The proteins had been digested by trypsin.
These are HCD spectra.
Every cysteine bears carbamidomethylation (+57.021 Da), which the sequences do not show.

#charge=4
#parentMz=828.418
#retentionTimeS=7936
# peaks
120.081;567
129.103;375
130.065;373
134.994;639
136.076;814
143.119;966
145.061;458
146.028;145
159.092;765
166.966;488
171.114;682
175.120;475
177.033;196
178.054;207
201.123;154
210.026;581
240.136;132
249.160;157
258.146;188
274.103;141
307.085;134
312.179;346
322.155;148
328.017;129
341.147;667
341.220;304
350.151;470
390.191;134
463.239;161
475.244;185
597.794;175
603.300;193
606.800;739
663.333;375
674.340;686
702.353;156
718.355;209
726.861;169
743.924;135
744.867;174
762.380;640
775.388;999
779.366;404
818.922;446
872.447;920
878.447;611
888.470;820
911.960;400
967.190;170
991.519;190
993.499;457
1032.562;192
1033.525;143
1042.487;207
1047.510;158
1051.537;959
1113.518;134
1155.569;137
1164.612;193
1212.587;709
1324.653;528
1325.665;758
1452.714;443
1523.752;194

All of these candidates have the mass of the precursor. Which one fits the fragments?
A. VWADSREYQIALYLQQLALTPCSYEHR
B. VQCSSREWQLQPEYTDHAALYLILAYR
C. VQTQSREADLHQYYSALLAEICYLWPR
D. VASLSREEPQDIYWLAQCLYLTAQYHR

D, peptide VASLSREEPQDIYWLAQCLYLTAQYHR.

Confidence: 99%
Peak labels: 775.388 y6 | 143.119 a2 | 1051.537 y8 | 872.447 b8 | 888.470 y7 | 136.076 Imm-Y | 159.092 Imm-W | 1325.665 b12 | 606.800 b11^2 | 1212.587 b11 | 674.340 y5 | 171.114 b2 | 341.147 internal PQD | 762.380 y12^2 | 1324.653 y10 | 175.120 y1 | 350.151 internal YW | 993.499 y15^2 | 818.922 y13^2 | 1452.714 y11 | 911.960 y14^2 | 663.333 b12^2 | 312.179 y2 | 718.355 y11-17^2 | 1523.752 y12 | 1164.612 y9 | 603.300 y4 | 258.146 b3 | 475.244 y3 | 597.794 b11-18^2 | 744.867 b13^2 | 726.861 y11^2 | 463.239 internal IYW | 1047.510 y25^3 | 201.123 internal SL | 322.155 internal YW-28 | 1033.525 y8-18 | 240.136 b3-18